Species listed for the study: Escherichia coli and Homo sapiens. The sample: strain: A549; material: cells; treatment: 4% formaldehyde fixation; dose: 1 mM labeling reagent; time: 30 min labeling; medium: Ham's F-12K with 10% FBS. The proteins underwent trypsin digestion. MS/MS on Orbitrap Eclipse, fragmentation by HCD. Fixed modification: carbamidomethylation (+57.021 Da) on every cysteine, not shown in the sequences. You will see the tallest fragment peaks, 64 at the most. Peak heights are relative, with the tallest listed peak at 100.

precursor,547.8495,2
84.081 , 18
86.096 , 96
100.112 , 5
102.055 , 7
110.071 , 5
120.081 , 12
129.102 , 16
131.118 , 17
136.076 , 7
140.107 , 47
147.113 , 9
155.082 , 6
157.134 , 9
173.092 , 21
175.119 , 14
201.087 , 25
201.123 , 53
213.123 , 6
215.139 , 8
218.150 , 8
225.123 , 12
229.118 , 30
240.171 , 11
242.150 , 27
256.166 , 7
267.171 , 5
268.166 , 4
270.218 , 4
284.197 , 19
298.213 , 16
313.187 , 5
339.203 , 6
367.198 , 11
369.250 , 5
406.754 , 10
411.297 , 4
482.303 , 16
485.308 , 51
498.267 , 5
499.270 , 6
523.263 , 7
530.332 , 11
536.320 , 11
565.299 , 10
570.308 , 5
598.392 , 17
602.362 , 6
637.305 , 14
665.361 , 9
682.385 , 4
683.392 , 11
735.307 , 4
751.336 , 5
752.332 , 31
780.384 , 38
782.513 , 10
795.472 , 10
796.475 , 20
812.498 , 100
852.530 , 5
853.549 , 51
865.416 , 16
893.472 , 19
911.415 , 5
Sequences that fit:
- IQAK(+56.03)LPGIAK | 90%
PTMs: propionylation on K4 | Matched intensity: 36% | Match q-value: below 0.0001 | Taxon: Homo sapiens | Measured neutral mass: 1093.684 Da
Fragment annotation: {"imm. K-NH3": 84.081, "imm. L/I": 86.096, "y1-H2O+": 129.102, "y1+": 147.113, "y2-NH3+": 201.123, "y2+": 218.150, "b2-NH3+": 225.123, "b2+": 242.150, "int. LPG": 268.166, "b3+": 313.187, "int. PGIA": 339.203, "int. AK(+56.03)L": 369.250, "y5+": 485.308, "y6+": 598.392, "y7+": 782.513, "y8+": 853.549}